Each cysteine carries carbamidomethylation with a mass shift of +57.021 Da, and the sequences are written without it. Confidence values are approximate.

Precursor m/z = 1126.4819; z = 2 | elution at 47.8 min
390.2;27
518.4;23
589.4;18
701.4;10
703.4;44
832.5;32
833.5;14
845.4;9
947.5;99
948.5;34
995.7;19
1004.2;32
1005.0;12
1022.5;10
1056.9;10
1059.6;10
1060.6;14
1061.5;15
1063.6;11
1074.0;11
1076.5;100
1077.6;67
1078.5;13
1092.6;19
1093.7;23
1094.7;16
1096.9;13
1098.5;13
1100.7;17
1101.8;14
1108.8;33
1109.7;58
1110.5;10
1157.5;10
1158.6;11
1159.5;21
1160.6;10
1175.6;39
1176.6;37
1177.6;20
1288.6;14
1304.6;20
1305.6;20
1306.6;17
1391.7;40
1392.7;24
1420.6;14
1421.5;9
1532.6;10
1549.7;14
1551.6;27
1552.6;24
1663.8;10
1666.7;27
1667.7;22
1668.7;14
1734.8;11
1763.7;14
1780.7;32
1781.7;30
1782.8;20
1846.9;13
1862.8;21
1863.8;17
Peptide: MNLLNDCSEVEDENAQTGGR
Posterior probability: 0.99
PTMs: only the fixed ones
Calculated monoisotopic mass: 2250.9481 Da
Mass error: +0.5 ppm
Matched intensity: 62%
Cleavages seen: 14 of 19
From protein: Neurofibromin (Nf1, Q04690)
Position in protein: 1113-1132
Taxon: Mus musculus
Precursor neutral mass: 2250.949 Da
Specificity: one end was not made by the enzyme
Annotation:
390.2,y4
518.4,y5
589.4,y6
701.4,b6
703.4,y7
832.5,y8
833.5,y8 iso1
947.5,y9
1004.2,y18(2+)
1059.6,b9-H2O or y10-NH3
1076.5,y10
1158.6,b10-H2O or y11-NH3
1159.5,b10-NH3
1160.6,b10-NH3 iso1
1175.6,y11
1288.6,b11-NH3
1304.6,y12
1305.6,b11
1306.6,b11 iso1
1391.7,y13
1392.7,y13 iso1
1420.6,b12
1421.5,b12 iso1
1532.6,b13-NH3
1549.7,b13
1551.6,y14
1552.6,y14 iso1
1663.8,b14
1666.7,y15
1667.7,y15 iso1
1734.8,b15
1763.7,y16-NH3
1780.7,y16
1781.7,y16 iso1
1862.8,b16
1863.8,b16 iso1

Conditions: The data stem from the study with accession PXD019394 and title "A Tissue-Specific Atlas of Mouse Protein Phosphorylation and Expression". This one is from Mus musculus. Sample conditions: run type: fraction series; material: brain; extract: whole proteome, in-gel tryptic digest; fraction: 2. The digestion used trypsin. The instrument in this experiment was LTQ Orbitrap; ions were fragmented by CID. Low-resolution MS/MS; allow 0.5 m/z on fragment masses.